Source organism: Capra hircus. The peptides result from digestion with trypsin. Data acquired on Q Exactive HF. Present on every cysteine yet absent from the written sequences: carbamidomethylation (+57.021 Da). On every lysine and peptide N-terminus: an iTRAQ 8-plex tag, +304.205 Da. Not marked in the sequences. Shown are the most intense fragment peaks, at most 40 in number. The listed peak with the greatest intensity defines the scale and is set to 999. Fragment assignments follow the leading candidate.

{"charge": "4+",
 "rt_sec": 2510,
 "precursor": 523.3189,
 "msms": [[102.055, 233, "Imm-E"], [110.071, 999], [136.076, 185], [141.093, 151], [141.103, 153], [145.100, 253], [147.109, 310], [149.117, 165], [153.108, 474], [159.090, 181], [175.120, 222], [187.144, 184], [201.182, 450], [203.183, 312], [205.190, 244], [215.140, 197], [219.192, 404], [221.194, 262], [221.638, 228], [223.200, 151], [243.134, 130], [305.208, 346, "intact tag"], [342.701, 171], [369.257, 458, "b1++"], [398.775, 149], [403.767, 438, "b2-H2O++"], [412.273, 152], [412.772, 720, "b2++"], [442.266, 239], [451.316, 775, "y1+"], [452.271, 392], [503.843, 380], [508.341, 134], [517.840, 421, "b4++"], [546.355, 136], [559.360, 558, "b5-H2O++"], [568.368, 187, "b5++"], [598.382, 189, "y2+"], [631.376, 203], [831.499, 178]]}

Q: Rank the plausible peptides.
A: KSPLTLEDFK, probability 0.99